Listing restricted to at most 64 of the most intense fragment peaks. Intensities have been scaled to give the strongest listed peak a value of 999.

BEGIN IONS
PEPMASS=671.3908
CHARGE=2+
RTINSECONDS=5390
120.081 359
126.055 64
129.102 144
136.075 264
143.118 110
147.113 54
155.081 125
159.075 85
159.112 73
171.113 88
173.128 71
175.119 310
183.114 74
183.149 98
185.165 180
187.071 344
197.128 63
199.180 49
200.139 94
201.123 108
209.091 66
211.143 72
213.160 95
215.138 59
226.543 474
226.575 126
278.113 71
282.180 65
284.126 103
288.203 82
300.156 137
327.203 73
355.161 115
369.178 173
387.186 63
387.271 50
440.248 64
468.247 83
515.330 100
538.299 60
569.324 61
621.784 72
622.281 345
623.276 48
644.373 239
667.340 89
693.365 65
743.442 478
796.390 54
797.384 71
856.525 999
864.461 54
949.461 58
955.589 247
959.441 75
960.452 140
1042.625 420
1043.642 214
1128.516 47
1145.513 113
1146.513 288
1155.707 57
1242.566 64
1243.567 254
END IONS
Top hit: GELSVIVEQVIR [high]
Intensity explained: 47%; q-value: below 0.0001; Organism: Fervidobacterium pennivorans; Observed mass: 1340.767 Da; Order not fixed by the main ion series: G1-E2
Peaks accounted for: 159.075 a2; 173.128 int(LS-CO); 175.119 y1; 183.114 int(LS-H2O); 185.165 int(VI-CO); 187.071 b2; 201.123 int(LS); 213.160 int(VI); 288.203 y2; 300.156 b3; 369.178 b4-H2O; 387.186 b4; 387.271 y3; 468.247 b5-H2O; 515.330 y4; 644.373 y5; 743.442 y6; 856.525 y7; 955.589 y8; 1042.625 y9; 1155.707 y10

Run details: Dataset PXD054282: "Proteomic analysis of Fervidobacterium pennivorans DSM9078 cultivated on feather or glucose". Organism(s): Fervidobacterium pennivorans DSM 9078. Recorded for this sample: strain: DSM 9078; genome: CP003260. The enzyme used for digestion was trypsin. The data come from Orbitrap Exploris 480.